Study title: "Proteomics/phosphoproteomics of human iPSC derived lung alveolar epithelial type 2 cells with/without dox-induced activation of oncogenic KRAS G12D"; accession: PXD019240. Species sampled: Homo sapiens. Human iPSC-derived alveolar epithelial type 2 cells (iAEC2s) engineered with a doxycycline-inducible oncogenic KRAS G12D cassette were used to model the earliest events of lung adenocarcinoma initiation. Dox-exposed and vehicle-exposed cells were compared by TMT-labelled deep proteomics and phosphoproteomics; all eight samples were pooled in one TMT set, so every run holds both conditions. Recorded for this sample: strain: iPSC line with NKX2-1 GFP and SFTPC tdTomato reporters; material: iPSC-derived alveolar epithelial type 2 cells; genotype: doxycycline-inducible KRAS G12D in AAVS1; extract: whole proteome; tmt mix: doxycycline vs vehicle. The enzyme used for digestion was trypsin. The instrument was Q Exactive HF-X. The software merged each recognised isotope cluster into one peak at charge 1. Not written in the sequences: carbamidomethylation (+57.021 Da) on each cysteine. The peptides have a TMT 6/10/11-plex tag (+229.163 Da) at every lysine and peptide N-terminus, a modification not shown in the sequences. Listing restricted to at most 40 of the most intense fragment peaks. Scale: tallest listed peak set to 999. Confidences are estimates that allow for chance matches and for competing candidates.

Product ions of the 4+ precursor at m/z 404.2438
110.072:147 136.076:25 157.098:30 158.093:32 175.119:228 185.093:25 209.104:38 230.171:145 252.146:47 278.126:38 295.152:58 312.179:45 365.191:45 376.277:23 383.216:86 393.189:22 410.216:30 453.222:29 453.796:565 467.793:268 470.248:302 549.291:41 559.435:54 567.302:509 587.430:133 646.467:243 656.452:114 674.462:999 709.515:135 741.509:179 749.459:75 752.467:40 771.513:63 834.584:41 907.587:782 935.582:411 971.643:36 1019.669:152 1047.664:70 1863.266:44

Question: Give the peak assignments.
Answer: y1 +R at 175.119 | y2 +H at 312.179 | y3 +A at 383.216 | y4 +S at 470.248 | y5 +P at 567.302 | b1 +K at 587.430 | b2 +S at 674.462 | b3 +P at 771.513 | b4(2+) +Y at 467.793 | b5 +L at 1047.664 | y1-17 at 158.093 | y2-17 at 295.152 | y4-17 at 453.222 | y5-18 at 549.291 | b2-18 at 656.452 | a1 at 559.435 | a2 at 646.467 | a5 at 1019.669 | SP-28 internal at 157.098 | SP internal at 185.093 | AH internal at 209.104 | PSAH internal at 393.189 | imm(H) at 110.072 | imm(Y) at 136.076 | whole tag at 230.171

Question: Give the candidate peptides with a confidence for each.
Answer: KSPYLPSAHR (confidence 0.99)

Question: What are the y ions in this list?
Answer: y1, y2, y3, y4 and y5.

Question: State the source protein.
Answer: Tubulin gamma-2 chain (TUBG2, Q9NRH3), residues 363 to 372; it is shared, with other genes numbering 1.